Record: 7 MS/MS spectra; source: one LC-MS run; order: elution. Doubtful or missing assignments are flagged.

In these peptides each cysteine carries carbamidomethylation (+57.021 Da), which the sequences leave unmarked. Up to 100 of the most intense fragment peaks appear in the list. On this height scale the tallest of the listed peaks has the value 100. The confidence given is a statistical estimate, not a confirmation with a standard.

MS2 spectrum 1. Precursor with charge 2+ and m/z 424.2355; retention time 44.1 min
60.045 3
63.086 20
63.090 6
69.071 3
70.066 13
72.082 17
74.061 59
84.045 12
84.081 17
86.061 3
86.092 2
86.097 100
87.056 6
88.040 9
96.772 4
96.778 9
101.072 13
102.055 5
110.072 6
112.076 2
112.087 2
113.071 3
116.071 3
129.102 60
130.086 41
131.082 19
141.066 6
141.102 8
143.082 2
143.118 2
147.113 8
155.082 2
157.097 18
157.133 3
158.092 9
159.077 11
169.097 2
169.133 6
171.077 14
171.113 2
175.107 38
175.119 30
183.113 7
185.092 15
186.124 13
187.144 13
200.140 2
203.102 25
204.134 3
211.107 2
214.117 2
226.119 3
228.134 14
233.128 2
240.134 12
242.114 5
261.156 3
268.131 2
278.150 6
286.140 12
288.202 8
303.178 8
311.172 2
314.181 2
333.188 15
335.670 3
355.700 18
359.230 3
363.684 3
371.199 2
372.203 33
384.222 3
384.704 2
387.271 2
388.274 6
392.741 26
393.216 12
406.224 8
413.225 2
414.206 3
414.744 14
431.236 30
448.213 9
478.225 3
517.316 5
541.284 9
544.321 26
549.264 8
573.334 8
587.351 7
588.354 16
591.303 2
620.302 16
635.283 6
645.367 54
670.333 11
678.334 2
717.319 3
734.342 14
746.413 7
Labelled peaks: {"175.12": "y1 +R", "303.18": "y2 +Q", "431.24": "y3 +Q", "544.32": "y4 +I", "645.37": "y5 +T", "746.41": "y6 +T", "203.10": "b2 +TT", "158.09": "y1-17", "413.23": "y3-18", "414.21": "y3-17", "314.18": "y5-18^2", "185.09": "b2-18", "286.14": "b3-18", "74.06": "a1", "175.11": "a2", "84.05": "Imm-Q-17", "86.10": "Imm-L/I", "101.07": "Imm-Q", "112.09": "Imm-R-17"}
ID: TTTIQQR
Estimated probability: 50%
Also possible: TTTLQQR (prob. 50%)
Mass alone cannot separate the I and L versions.

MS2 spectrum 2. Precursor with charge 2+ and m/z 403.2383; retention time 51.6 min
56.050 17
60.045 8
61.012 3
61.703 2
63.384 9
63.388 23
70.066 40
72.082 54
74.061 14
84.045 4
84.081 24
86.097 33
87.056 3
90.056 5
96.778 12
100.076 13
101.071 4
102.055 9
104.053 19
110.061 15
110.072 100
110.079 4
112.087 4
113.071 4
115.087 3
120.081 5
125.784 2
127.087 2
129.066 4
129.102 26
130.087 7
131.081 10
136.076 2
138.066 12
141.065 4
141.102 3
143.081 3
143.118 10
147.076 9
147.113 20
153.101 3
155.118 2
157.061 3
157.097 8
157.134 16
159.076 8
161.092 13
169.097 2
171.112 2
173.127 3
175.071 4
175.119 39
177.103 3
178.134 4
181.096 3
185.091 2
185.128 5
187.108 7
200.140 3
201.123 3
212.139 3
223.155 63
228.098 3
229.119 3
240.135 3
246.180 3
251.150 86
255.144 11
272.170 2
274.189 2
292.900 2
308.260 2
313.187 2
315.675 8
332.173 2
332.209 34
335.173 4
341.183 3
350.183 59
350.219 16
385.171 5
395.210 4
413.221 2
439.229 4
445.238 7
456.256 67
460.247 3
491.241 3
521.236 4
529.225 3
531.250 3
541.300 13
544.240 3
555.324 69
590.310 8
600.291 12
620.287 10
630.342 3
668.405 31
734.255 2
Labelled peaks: {"175.12": "y1 +R", "272.17": "y2 +P", "456.26": "y4 +PS", "555.32": "y5 +V", "668.41": "y6 +L", "251.15": "b2 +HL", "350.22": "b3 +V", "255.14": "y2-17", "439.23": "y4-17", "332.21": "b3-18", "223.16": "a2", "157.10": "internal PS-28", "185.09": "internal PS", "60.05": "Imm-S", "70.07": "Imm-P", "72.08": "Imm-V", "86.10": "Imm-L/I", "110.07": "Imm-H", "112.09": "Imm-R-17"}
ID: HLVPSPR
Estimated probability: 98%
Also possible: none found

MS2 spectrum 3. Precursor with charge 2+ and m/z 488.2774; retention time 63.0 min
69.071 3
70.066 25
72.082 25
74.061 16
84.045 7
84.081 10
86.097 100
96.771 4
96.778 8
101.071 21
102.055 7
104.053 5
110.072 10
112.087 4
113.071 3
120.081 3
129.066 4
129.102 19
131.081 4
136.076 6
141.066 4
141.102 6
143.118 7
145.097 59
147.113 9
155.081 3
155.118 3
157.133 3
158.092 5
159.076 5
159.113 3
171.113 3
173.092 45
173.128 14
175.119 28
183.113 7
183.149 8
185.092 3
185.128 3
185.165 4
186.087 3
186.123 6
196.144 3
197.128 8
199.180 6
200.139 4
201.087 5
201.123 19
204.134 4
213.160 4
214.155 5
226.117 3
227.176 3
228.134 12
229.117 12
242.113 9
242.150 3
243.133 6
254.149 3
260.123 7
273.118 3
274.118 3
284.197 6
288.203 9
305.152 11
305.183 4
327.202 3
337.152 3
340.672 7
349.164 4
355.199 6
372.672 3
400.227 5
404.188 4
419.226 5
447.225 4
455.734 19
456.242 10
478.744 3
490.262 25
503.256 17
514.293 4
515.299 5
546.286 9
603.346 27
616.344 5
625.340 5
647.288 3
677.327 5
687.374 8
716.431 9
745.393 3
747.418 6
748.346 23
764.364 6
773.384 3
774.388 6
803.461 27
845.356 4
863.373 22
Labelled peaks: {"147.11": "y1 +K", "305.18": "y3 +SA", "419.23": "y4 +N", "490.26": "y5 +A", "603.35": "y6 +I", "716.43": "y7 +L", "803.46": "y8 +S", "173.09": "b2 +TA", "260.12": "b3 +S", "129.10": "y1-18", "200.14": "y2-18", "201.12": "y2-17", "155.08": "b2-18", "242.11": "b3-18", "355.20": "b4-18", "74.06": "a1", "145.10": "a2", "273.12": "internal ANS", "84.08": "Imm-K-17", "86.10": "Imm-L/I"}
ID: TASLIANSAK
Estimated probability: 99%
Also possible: none found

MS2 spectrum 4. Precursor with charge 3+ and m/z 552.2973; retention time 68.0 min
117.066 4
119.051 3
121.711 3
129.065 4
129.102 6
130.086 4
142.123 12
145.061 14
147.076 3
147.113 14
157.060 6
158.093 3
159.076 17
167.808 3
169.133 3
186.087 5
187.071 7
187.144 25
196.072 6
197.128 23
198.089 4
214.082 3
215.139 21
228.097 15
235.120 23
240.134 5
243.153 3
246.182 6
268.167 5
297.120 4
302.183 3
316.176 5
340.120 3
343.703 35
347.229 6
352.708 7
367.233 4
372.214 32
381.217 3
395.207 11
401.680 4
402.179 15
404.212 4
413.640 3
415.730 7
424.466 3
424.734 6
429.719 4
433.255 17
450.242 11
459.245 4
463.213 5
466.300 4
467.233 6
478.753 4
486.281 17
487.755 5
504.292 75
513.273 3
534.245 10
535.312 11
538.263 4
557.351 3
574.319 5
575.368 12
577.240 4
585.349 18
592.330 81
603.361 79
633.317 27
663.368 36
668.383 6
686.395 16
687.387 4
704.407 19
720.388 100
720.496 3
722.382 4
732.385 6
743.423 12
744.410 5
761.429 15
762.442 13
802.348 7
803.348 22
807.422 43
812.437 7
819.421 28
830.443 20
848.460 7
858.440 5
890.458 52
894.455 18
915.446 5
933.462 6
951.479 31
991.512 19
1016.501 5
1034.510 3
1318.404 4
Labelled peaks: {"147.11": "y1 +K", "246.18": "y2 +V", "347.23": "y3 +T", "535.31": "y5 +TS", "592.33": "y6 +G", "663.37": "y7 +A", "720.39": "y8 +G", "807.42": "y9 +S", "404.21": "y9^2", "894.46": "y10 +S", "951.48": "y11 +G", "235.12": "b2 +HP", "433.26": "b4 +VV", "504.29": "b5 +A", "603.36": "b6 +V", "302.18": "b6^2", "704.41": "b7 +T", "352.71": "b7^2", "761.43": "b8 +G", "381.22": "b8^2", "848.46": "b9 +S", "424.73": "b9^2", "129.10": "y1-18", "130.09": "y1-17", "574.32": "y6-18", "395.21": "y9-18^2", "933.46": "y11-18", "467.23": "y11-18^2", "1034.51": "y12-18", "316.18": "b3-18", "486.28": "b5-18", "585.35": "b6-18", "686.40": "b7-18", "343.70": "b7-18^2", "743.42": "b8-18", "372.21": "b8-18^2", "830.44": "b9-18", "415.73": "b9-18^2", "459.25": "b10-18^2", "487.76": "b11-18^2", "575.37": "a6", "117.07": "internal GS-28", "129.07": "internal GA", "145.06": "internal GS", "159.08": "internal TG", "169.13": "internal PV-28", "186.09": "internal GAG", "197.13": "internal PV", "367.23": "internal PVVA", "466.30": "internal PVVAV"}
ID: HPVVAVTGSSGAGTSTVK
Estimated probability: 99%
Also possible: none found

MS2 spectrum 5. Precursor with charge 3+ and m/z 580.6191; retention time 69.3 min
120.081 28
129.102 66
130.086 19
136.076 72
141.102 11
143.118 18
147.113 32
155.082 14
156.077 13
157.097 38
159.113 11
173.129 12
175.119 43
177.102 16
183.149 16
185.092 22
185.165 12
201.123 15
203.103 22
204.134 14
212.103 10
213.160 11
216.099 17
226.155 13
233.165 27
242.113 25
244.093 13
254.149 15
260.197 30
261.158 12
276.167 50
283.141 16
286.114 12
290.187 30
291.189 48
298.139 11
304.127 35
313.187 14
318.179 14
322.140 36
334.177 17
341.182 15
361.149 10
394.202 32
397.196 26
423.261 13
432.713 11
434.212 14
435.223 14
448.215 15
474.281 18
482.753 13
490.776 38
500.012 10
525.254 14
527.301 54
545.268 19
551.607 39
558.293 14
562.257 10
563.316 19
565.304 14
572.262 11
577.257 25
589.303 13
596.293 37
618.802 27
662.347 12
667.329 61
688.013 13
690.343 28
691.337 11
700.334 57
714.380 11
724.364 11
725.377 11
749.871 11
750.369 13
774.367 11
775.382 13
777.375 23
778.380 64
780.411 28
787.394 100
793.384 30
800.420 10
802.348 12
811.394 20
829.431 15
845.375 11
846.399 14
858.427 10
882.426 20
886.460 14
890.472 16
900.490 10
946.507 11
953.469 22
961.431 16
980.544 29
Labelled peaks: {"175.12": "y1 +R", "474.28": "y4 +KNG", "589.30": "y5 +D", "846.40": "y7 +EQ", "961.43": "y8 +D", "545.27": "y9^2 +K", "618.80": "y10^2 +F", "700.33": "y11^2 +Y", "749.87": "y12^2 +V", "778.38": "y13^2 +G", "551.61": "y14^3 +P", "185.09": "b2 +SP", "242.11": "b3 +G", "341.18": "b4 +V", "691.34": "y11-18^2", "774.37": "b14-18^2", "157.10": "a2", "313.19": "a4", "254.15": "internal PGV", "120.08": "Imm-F", "136.08": "Imm-Y", "750.37": "y12^2 iso1"}
ID: SPGVYFKDEQDKNGR
Estimated probability: 99%
Also possible: none found

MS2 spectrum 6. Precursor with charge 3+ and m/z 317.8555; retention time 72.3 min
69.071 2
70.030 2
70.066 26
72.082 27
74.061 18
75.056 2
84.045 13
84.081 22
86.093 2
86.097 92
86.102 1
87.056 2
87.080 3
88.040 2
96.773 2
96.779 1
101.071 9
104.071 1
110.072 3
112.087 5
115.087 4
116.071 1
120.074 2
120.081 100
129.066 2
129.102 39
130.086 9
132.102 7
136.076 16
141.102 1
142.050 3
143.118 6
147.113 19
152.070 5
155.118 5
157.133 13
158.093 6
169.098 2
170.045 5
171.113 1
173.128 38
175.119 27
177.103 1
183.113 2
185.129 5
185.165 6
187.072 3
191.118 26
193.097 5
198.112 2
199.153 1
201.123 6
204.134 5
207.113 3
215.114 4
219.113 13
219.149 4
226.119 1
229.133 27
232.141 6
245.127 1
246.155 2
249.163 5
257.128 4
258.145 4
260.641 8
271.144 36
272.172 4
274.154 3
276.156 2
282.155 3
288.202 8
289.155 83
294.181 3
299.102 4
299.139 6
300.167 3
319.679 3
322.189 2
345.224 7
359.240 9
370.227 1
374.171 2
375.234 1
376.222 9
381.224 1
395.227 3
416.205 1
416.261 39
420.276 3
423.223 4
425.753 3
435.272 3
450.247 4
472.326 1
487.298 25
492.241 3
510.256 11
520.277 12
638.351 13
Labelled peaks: {"147.11": "y1 +K", "74.06": "y1^2", "294.18": "y2 +F", "395.23": "y3 +T", "510.26": "y4 +D", "638.35": "y5 +K", "319.68": "y5^2", "376.22": "y6^2 +L", "425.75": "y7^2 +V", "201.12": "b2 +TV", "129.10": "y1-18", "130.09": "y1-17", "492.24": "y4-18", "183.11": "b2-18", "173.13": "a2", "72.08": "Imm-V", "84.08": "Imm-K-17", "86.10": "Imm-L/I", "88.04": "Imm-D", "120.08": "Imm-F"}
ID: TVLKDTFK
Estimated probability: 99%
Also possible: none found

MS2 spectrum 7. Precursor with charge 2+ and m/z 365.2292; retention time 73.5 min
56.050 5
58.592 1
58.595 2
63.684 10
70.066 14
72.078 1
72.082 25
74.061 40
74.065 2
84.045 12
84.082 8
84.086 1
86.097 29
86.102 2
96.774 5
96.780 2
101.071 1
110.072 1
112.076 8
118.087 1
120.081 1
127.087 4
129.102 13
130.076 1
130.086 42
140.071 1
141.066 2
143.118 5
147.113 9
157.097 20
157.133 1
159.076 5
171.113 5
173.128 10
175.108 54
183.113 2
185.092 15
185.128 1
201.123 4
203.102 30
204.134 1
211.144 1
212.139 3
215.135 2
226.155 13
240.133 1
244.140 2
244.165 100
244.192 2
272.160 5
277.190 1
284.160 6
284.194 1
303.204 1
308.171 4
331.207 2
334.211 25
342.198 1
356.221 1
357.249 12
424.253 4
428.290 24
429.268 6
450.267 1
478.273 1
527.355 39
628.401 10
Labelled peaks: {"147.11": "y1 +K", "244.17": "y2 +P", "357.25": "y3 +L", "428.29": "y4 +A", "527.36": "y5 +V", "628.40": "y6 +T", "203.10": "b2 +TT", "129.10": "y1-18", "130.09": "y1-17", "226.16": "y2-18", "185.09": "b2-18", "284.16": "b3-18", "74.06": "a1", "175.11": "a2", "356.22": "p-18^2", "143.12": "internal VA-28", "157.13": "internal AL-28", "171.11": "internal VA", "173.13": "internal TV-28", "183.11": "internal TV-18", "185.13": "internal AL", "201.12": "internal TV", "211.14": "internal LP", "272.16": "internal TVA", "284.19": "internal VAL", "70.07": "Imm-P", "72.08": "Imm-V", "84.08": "Imm-K-17", "86.10": "Imm-L/I"}
ID: TTVALPK
Estimated probability: 99%
Also possible: none found

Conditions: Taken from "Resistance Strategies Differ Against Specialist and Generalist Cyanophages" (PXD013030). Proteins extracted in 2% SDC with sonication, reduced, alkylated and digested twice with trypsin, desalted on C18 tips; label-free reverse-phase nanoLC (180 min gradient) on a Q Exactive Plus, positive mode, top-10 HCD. Experimental condition: organism: Synechococcus; treatment: cyanophage infection. Digestion protease: trypsin. The technique used to fragment the peptides was HCD.